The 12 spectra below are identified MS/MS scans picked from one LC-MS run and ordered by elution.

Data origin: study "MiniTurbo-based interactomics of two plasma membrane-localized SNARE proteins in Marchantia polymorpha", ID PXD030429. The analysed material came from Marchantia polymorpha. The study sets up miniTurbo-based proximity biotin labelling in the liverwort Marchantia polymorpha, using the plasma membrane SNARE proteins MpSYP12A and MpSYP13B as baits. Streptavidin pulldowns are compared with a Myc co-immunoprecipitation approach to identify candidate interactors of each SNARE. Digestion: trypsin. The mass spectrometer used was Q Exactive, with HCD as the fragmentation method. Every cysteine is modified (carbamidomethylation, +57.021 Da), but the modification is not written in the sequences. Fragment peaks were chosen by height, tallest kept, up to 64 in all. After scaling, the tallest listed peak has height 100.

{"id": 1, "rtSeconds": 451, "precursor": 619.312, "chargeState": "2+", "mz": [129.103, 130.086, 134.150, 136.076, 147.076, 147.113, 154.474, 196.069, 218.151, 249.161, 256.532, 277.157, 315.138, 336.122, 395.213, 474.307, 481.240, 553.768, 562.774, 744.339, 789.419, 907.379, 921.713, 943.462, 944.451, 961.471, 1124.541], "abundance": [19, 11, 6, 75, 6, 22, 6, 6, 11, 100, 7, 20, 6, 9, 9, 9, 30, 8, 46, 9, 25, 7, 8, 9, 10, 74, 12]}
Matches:
- IYGDGSNKNAAK 90%
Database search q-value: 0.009; Organism: Marchantia polymorpha; Residues the ladder does not order: G3-D4, G5-A10
Interpreted peaks: y1-H2O = 129.103, y1-NH3 = 130.086, Y immonium = 136.076, y1 = 147.113, y2 = 218.151, a2 = 249.161, b2 = 277.157, internal YGD = 336.122, y8^2 = 395.213, y10^2 = 481.240, y11-H2O^2 = 553.768, y11^2 = 562.774, y8 = 789.419, y10-H2O = 943.462, y10-NH3 = 944.451, y10 = 961.471, y11 = 1124.541

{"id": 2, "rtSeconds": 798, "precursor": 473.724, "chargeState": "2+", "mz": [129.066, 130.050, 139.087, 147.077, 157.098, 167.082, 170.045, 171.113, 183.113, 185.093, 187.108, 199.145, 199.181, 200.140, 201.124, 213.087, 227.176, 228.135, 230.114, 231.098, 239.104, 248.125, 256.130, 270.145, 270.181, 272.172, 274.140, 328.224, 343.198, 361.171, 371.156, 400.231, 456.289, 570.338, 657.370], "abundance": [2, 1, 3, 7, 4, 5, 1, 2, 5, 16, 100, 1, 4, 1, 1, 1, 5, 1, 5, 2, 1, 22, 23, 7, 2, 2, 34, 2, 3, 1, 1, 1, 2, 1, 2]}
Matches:
- ECSGIQPR 90%
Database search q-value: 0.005; Organism: Marchantia polymorpha; Residues the ladder does not order: E1-C2, G4-I5, P7-R8
Interpreted peaks: y2 = 272.172, y3 = 400.231, y5 = 570.338, y6 = 657.370

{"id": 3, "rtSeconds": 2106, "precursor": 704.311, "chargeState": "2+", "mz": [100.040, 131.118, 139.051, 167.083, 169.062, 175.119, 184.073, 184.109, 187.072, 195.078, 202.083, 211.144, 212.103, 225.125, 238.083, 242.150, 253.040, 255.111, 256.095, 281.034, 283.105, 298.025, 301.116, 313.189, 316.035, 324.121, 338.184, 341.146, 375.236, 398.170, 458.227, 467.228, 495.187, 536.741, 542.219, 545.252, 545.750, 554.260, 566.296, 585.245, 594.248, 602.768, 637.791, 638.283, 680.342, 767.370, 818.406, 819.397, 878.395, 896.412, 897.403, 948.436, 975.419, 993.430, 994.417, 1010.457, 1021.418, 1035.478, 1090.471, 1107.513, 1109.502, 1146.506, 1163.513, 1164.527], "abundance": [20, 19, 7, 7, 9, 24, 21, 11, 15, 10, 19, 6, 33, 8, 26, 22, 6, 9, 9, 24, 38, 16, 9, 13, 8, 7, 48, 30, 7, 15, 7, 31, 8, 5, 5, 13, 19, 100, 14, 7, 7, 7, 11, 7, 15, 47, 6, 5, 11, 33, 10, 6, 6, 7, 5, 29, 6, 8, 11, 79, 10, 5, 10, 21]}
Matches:
- [Acetyl]-GSNPNESNVEYR 99%
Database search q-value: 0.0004; Organism: Marchantia polymorpha; Residues the ladder does not order: none
Interpreted peaks: b1 = 100.040, b2-H2O = 169.062, y1 = 175.119, internal SN-H2O = 184.073, internal NP-CO = 184.109, b2 = 187.072, internal SN = 202.083, internal NP = 212.103, b3-H2O = 283.105, b3 = 301.116, y2 = 338.184, internal PNE = 341.146, b4 = 398.170, y3 = 467.228, b5-NH3 = 495.187, y9-H2O^2 = 545.252, y9-NH3^2 = 545.750, y9^2 = 554.260, y4 = 566.296, y10-NH3^2 = 602.768, y5 = 680.342, y6 = 767.370, y7-H2O = 878.395, y7 = 896.412, y8-NH3 = 993.430, y8 = 1010.457, y9-NH3 = 1090.471, y9 = 1107.513

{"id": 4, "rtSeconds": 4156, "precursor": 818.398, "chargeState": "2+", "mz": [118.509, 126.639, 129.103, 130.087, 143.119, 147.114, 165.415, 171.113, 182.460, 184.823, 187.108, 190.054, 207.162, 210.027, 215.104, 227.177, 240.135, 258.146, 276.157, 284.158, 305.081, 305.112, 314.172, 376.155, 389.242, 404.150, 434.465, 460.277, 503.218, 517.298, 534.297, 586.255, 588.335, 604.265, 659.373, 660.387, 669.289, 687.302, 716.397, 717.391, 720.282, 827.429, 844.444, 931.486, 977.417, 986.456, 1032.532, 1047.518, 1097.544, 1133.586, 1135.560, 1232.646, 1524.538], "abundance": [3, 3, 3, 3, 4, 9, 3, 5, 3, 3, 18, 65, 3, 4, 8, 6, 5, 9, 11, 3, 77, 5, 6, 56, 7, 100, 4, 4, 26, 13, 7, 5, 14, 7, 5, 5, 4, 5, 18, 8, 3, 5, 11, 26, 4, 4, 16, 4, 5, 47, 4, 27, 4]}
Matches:
- [Acetyl]-M[Oxidation]DVVTTSQGAAGAIEK 99%
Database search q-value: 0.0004; Organism: Marchantia polymorpha; Residues the ladder does not order: none
Interpreted peaks: y1-H2O = 129.103, y1-NH3 = 130.087, y1 = 147.114, internal DV-CO = 187.108, b1 = 190.054, internal DV = 215.104, y2-H2O = 258.146, y2 = 276.157, b2 = 305.081, internal DVV = 314.172, a3 = 376.155, y3 = 389.242, b3 = 404.150, y4 = 460.277, b4 = 503.218, y5 = 517.298, b5-H2O = 586.255, y6 = 588.335, b5 = 604.265, y7 = 659.373, b6-H2O = 687.302, y8 = 716.397, y9-NH3 = 827.429, y9 = 844.444, y10 = 931.486, b9 = 977.417, y11 = 1032.532, y12 = 1133.586, y13 = 1232.646

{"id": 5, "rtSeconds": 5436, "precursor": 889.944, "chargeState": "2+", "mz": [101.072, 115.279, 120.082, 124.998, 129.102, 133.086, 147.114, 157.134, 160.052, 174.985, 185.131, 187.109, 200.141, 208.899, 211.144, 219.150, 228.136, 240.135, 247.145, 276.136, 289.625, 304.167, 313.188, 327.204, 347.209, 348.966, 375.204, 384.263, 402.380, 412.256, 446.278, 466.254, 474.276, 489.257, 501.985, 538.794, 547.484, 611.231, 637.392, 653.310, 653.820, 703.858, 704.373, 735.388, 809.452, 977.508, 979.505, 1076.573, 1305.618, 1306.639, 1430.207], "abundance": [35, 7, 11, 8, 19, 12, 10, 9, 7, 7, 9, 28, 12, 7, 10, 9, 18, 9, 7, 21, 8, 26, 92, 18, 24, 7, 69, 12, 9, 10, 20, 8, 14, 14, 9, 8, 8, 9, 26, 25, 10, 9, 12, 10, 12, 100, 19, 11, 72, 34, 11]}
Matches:
- VFGAVPGSEEASTLEASK 90%
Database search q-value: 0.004; Residues the ladder does not order: V1-F2, P6-A11, S12-S17
Interpreted peaks: F immonium = 120.082, y1-H2O = 129.102, y1 = 147.114, a2 = 219.150, internal GAV = 228.136, b2 = 247.145, internal FGA = 276.136, b3 = 304.167, a4 = 347.209, b4 = 375.204, a5 = 446.278, b5 = 474.276, y13^2 = 653.310, y7 = 735.388, y13 = 1305.618

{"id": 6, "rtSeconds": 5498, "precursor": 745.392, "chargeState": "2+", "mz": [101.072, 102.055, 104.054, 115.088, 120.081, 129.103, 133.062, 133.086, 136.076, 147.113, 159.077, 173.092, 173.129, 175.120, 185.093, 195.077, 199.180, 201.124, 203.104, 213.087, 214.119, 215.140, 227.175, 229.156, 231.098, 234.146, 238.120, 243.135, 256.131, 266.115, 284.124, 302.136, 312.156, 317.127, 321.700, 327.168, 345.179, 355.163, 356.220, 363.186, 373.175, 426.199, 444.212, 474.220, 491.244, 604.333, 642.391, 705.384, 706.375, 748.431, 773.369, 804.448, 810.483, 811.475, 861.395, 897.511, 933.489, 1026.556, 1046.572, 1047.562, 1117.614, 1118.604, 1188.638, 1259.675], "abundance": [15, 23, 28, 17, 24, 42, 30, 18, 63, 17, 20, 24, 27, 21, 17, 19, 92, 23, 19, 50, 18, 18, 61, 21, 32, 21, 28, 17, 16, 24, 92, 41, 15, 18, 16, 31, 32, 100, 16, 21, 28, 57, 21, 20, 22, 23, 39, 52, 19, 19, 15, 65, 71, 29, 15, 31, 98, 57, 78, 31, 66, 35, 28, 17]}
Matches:
- ETAAALEVTLQESK 99%
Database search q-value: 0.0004; Residues the ladder does not order: E1-T2
Interpreted peaks: Q immonium = 101.072, a1 = 102.055, y1-H2O = 129.103, y1 = 147.113, internal TA = 173.092, internal VT-CO = 173.129, internal VT = 201.124, a2 = 203.104, b2-H2O = 213.087, internal AAA = 214.119, internal TL = 215.140, b2 = 231.098, y2 = 234.146, internal LE = 243.135, b3-H2O = 284.124, b3 = 302.136, y3-H2O = 345.179, b4-H2O = 355.163, y3 = 363.186, b4 = 373.175, b5-H2O = 426.199, b5 = 444.212, y4-NH3 = 474.220, y4 = 491.244, y5 = 604.333, y6 = 705.384, y7 = 804.448, y8 = 933.489, y9 = 1046.572, y10 = 1117.614, y11 = 1188.638, y12 = 1259.675

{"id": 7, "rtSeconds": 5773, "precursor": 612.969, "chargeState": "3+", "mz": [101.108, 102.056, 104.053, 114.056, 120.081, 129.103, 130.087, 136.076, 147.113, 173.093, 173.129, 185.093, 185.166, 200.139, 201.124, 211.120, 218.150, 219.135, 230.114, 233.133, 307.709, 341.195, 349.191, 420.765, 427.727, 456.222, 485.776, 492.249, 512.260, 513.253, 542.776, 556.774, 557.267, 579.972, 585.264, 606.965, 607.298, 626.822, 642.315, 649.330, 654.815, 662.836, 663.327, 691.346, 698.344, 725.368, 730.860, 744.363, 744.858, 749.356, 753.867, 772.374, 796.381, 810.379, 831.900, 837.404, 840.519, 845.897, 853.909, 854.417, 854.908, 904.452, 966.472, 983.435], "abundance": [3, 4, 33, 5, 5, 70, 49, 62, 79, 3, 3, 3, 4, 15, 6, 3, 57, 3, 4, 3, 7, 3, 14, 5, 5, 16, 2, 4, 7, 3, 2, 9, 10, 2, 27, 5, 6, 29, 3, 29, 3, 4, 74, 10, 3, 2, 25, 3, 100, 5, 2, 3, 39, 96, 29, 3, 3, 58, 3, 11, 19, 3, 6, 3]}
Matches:
- [Acetyl]-AARDELREENVYMAK 99%
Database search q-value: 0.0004; Organism: Marchantia polymorpha; Residues the ladder does not order: N10-V11
Interpreted peaks: K immonium = 101.108, E immonium = 102.056, M immonium = 104.053, b1 = 114.056, y1-H2O = 129.103, y1-NH3 = 130.087, Y immonium = 136.076, y1 = 147.113, b2 = 185.093, y2-H2O = 200.139, y2-NH3 = 201.124, y2 = 218.150, b3 = 341.195, y3 = 349.191, b7^2 = 427.727, b4 = 456.222, b8^2 = 492.249, y4 = 512.260, b9^2 = 556.774, a5 = 557.267, b5 = 585.264, p-H2O^3 = 606.965, p-NH3^3 = 607.298, y10^2 = 626.822, b11-NH3^2 = 654.815, b11^2 = 663.327, y11^2 = 691.346, b6 = 698.344, y6 = 725.368, b12^2 = 744.858, b13^2 = 810.379, b14^2 = 845.897, y14-NH3^2 = 853.909, y7 = 854.417, b8-NH3 = 966.472

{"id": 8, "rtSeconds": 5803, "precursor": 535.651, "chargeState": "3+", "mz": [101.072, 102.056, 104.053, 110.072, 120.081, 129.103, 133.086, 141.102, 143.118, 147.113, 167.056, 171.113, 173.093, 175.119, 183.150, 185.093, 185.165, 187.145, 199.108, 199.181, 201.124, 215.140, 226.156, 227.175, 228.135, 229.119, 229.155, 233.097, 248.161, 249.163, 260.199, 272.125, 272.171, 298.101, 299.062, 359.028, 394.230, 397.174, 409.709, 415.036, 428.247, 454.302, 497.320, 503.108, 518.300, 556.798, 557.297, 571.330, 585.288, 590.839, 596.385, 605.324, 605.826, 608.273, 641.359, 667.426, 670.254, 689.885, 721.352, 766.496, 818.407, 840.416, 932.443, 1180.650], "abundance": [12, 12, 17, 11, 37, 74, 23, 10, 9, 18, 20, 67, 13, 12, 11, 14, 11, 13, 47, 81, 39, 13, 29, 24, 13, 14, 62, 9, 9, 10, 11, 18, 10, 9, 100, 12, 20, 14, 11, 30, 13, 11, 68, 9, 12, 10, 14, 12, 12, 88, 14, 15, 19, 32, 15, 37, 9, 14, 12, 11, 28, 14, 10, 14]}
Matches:
- LIPTPSETVAVPKPR 99%
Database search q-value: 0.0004; Residues the ladder does not order: P5-T8, P12-K13
Interpreted peaks: E immonium = 102.056, y1 = 175.119, a2 = 199.181, b2 = 227.175, y4^2 = 249.163, y2 = 272.171, y4 = 497.320, internal PSETVA = 585.288, y11^2 = 590.839, y5 = 596.385, y12^2 = 641.359, y6 = 667.426, y13^2 = 689.885, y7 = 766.496, y11 = 1180.650

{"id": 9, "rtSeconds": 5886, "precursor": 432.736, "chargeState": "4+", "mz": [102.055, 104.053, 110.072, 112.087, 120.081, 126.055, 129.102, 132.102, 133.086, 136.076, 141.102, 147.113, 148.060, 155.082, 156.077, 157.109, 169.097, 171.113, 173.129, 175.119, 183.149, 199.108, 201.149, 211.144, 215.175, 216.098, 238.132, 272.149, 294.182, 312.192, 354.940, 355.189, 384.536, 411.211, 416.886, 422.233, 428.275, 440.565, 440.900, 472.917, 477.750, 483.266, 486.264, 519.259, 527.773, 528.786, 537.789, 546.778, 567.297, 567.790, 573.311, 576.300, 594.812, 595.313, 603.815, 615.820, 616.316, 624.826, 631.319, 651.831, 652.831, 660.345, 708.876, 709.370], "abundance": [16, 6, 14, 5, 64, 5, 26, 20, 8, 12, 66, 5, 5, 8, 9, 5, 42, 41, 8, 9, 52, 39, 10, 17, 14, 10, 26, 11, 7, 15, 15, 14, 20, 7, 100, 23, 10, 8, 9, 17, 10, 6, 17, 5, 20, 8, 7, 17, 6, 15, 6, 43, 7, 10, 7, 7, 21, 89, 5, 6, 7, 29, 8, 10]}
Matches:
- TPLPAPPPEREDRPR 99%
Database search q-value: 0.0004; Organism: Marchantia polymorpha; Residues the ladder does not order: T1-P2, P8-D12, R13-P14
Interpreted peaks: E immonium = 102.055, R-NH3 immonium = 112.087, internal PA-CO = 141.102, y1-H2O = 157.109, internal PA = 169.097, a2 = 171.113, y1 = 175.119, internal PL-CO = 183.149, b2 = 199.108, internal PL = 211.144, b3-H2O = 294.182, b3 = 312.192, y12^4 = 354.940, y12^4 M+1 = 355.189, y9^3 = 384.536, y10^3 = 416.886, y3 = 428.275, y11^3 = 440.565, y11^3 M+1 = 440.900, y12^3 = 472.917, y8-NH3^2 = 519.259, y8^2 = 527.773, y9-H2O^2 = 567.297, y9-NH3^2 = 567.790, y9^2 = 576.300, y10-H2O^2 = 615.820, y10-NH3^2 = 616.316, y10^2 = 624.826, y11-NH3^2 = 651.831, y11^2 = 660.345, y12^2 = 708.876

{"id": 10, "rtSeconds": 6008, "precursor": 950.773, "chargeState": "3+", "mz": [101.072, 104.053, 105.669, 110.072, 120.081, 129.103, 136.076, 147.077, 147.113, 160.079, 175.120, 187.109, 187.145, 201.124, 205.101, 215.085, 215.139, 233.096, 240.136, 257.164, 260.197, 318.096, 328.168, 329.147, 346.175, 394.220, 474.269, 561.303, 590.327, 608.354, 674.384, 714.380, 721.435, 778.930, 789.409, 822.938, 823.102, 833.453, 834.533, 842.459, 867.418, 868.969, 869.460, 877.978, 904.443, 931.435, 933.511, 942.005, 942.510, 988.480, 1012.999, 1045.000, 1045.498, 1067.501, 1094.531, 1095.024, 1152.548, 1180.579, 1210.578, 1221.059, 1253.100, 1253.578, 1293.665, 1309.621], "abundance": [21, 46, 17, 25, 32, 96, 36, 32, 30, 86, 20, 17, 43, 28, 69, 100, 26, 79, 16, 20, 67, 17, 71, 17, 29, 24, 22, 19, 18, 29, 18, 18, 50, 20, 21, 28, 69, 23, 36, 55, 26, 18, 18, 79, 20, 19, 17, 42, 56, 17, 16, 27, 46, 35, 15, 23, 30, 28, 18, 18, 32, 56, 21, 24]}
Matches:
- MTLSDDVNLEEFVM[Oxidation]TKDEFSGADIK 90%
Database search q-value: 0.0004; Organism: Marchantia polymorpha; Residues the ladder does not order: M1-T2, S4-D6, N8-L9, E10-M14, T15-D23
Interpreted peaks: M immonium = 104.053, F immonium = 120.081, y1-H2O = 129.103, y1 = 147.113, a2 = 205.101, b2-H2O = 215.085, b2 = 233.096, y2 = 260.197, internal SDD = 318.096, b3-H2O = 328.168, internal DVN = 329.147, b3 = 346.175, y16^2 = 931.435, y18-CH4SO^2 = 1012.999, y18^2 = 1045.000, y18^2 M+1 = 1045.498, y19^2 = 1094.531, y19^2 M+1 = 1095.024, y11 = 1210.578, y23^2 = 1309.621

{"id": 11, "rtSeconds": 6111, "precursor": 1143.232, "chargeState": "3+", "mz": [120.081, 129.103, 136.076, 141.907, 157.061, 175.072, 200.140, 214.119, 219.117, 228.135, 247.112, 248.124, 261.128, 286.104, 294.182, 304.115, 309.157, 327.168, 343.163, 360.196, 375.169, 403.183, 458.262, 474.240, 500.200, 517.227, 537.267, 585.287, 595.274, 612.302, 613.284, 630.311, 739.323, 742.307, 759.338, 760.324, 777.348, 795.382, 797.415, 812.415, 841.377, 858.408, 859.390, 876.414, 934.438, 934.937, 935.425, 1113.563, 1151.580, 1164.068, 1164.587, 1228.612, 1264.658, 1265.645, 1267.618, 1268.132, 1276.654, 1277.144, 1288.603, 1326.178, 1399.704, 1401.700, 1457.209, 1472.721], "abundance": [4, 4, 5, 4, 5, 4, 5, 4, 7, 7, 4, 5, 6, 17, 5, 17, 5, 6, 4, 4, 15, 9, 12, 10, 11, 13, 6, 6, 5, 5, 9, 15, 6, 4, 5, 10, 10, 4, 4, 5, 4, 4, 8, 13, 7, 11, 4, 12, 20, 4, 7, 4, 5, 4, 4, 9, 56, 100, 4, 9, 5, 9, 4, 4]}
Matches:
- SSEVNIM[Oxidation]VPGATPEADLVEHALPEQFLNEFK 90%
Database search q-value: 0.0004; Organism: Marchantia polymorpha; Residues the ladder does not order: P9-A11, P13-A21, P23-Q25, F26-L27, N28-E29, F30-K31
Interpreted peaks: F immonium = 120.081, y1-H2O = 129.103, b2-H2O = 157.061, b2 = 175.072, internal NI-CO = 200.140, internal VN = 214.119, internal M[Oxidation]V-CO = 219.117, internal NI = 228.135, internal M[Oxidation]V = 247.112, internal IM[Oxidation] = 261.128, b3-H2O = 286.104, y2 = 294.182, b3 = 304.115, internal PGAT = 327.168, internal EVN = 343.163, internal IM[Oxidation]V = 360.196, internal NIM[Oxidation] = 375.169, b4 = 403.183, internal VNIM[Oxidation] = 474.240, b5-NH3 = 500.200, b5 = 517.227, y4 = 537.267, b6-H2O = 612.302, b6-NH3 = 613.284, b6 = 630.311, b7-H2O = 759.338, b7-NH3 = 760.324, b7 = 777.348, y6 = 797.415, b8-CH4SO = 812.415, b8-H2O = 858.408, b8-NH3 = 859.390, b8 = 876.414, y19^2 = 1113.563, y9 = 1151.580, y20^2 = 1164.068, y10 = 1264.658, y23-H2O^2 = 1267.618, y23-NH3^2 = 1268.132, y23^2 = 1276.654, y24^2 = 1326.178, y25^2 = 1399.704

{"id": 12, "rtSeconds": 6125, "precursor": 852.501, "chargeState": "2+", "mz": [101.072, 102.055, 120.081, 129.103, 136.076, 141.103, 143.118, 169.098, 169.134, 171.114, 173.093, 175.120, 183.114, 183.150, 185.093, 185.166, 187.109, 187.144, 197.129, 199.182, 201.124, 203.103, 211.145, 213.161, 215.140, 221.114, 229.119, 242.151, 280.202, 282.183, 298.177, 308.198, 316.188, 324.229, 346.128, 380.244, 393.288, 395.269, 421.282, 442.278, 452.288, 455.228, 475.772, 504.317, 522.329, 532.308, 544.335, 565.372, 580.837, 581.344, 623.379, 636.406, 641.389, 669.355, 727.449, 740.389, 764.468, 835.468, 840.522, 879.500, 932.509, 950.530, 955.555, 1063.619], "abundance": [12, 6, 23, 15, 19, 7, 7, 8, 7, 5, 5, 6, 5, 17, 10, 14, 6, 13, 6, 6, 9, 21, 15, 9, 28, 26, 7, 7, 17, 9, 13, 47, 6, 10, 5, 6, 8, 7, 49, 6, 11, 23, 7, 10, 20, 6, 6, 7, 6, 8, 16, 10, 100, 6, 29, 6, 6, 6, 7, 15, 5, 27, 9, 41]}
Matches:
- APILGALQDALPPILTT 98%
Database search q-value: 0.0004; Residues the ladder does not order: A1-P2, A6-L7, P13-L15
Interpreted peaks: Q immonium = 101.072, y1-H2O = 102.055, a2 = 141.103, b2 = 169.098, y2-H2O = 203.103, y2 = 221.114, internal LGA = 242.151, b3 = 282.183, internal LPP = 308.198, y3-H2O = 316.188, internal PIL = 324.229, b4 = 395.269, internal LPPI = 421.282, b5 = 452.288, internal PPILT = 522.329, y5 = 544.335, internal PILGAL = 565.372, y6-H2O = 623.379, b7 = 636.406, y6 = 641.389, b8 = 764.468, b9 = 879.500, b10 = 950.530, b11 = 1063.619